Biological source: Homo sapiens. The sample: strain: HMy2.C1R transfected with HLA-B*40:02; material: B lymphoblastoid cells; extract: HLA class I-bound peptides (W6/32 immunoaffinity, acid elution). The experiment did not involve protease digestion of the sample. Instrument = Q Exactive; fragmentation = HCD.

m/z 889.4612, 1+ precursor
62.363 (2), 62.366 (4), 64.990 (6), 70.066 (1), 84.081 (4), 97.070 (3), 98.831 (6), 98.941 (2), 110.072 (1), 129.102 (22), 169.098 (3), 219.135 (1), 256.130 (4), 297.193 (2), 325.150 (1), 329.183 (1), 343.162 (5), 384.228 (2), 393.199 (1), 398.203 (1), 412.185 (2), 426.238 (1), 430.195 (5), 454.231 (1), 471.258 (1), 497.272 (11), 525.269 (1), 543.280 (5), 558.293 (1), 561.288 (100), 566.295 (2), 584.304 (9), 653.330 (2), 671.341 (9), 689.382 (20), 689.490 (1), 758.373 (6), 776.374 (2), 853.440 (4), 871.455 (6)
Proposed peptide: AEKPASSSL
Chance of being right: 98%
Modifications: none
Molecular formula: C37H64N10O15
Explained intensity: 76%
Protein: Nuclear pore complex protein Nup88 (NUP88, Q99567)
Neutral mass: 888.454 Da
Order not fixed by the main ion series: A1-E2
Peak identities: 561.288 y6 | 689.382 y7 | 497.272 b5 | 584.304 b6 | 671.341 b7 | 758.373 b8 | 871.455 p-H2O | 343.162 internal-PASS | 430.195 internal-PASSS | 543.280 y6-H2O | 256.130 internal-PAS | 84.081 K-NH3 immonium | 169.098 internal-PA | 566.295 b6-H2O | 297.193 internal-KPA | 384.228 internal-KPAS | 653.330 b7-H2O | 219.135 y2 | 70.066 P immonium | 393.199 y4 | 329.183 b3 | 426.238 b4